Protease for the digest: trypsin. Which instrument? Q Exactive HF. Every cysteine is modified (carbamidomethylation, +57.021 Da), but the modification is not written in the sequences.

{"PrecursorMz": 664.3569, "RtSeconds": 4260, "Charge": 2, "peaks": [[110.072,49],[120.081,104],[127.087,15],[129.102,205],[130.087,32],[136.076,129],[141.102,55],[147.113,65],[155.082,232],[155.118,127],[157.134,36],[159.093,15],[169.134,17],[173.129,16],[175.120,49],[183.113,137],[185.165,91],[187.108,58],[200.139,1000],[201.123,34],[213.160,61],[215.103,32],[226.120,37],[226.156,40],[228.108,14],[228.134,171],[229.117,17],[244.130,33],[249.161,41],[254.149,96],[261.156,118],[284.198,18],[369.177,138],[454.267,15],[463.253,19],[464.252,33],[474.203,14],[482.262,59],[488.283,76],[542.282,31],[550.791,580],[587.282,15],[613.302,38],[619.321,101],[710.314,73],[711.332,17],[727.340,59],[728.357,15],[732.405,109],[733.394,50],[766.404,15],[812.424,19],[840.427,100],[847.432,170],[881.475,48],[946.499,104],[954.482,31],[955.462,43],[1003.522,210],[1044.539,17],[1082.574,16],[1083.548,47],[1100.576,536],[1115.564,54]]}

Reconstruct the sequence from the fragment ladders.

Since the precursor at m/z 664.3569 has charge 2+, its neutral mass is 1326.699 Da.

From a start of water plus a proton (19.018), the y ions read from the C-terminal end:
y1 147.113: +128.095 = K
y2 261.156: +114.043 = N
y4 488.283: +227.127 = a gap that could be A + R, or L/I + N, or Q + V
y5 619.321: +131.038 = M
y6 732.405: +113.084 = L/I
y7 847.432: +115.027 = D
y8 946.499: +99.067 = V
y9 1003.522: +57.023 = G
y10 1100.576: +97.054 = P
The last y ion falls 227.13 short of MH+, which corresponds to a gap that could be A + R, or L/I + N, or Q + V

b-ion series, N-terminus onward, starting at 1.007 (a proton):
b2 228.134: +227.127 = a gap that could be A + R, or L/I + N, or Q + V
b ion 840.427: +612.293 = a gap (residues unknown)

So far the sequence reads <227.127>PGVDLM<227.127>NK, with masses in place of the unread parts. Read L as L or I.

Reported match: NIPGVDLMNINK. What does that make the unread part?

NI weighs 227.127, for the gap of 227.127.
NI weighs 227.127, for the gap of 227.127.
Total: 1326.697 Da calculated, 1326.699 Da from the precursor.

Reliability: 99%
Peak annotations: int PG-CO 127.087 | y_1-H2O 129.102 | y_1-NH3 130.087 | y_1 147.113 | int PG 155.082 | int VD-CO 187.108 | a_2 200.139 | int DL-CO 201.123 | int VD 215.103 | b_2 228.134 | int DL 229.117 | y_2-NH3 244.130 | int PGV 254.149 | y_2 261.156 | int PGVD 369.177 | b_5-NH3 464.252 | int DLMN 474.203 | int PGVDL 482.262 | y_4 488.283 | y_10-NH3++ 542.282 | y_10++ 550.791 | int PGVDLM 613.302 | y_5 619.321 | y_6 732.405 | b_8 840.427 | y_7 847.432 | y_8 946.499 | y_9 1003.522 | y_10-H2O 1082.574 | y_10-NH3 1083.548 | y_10 1100.576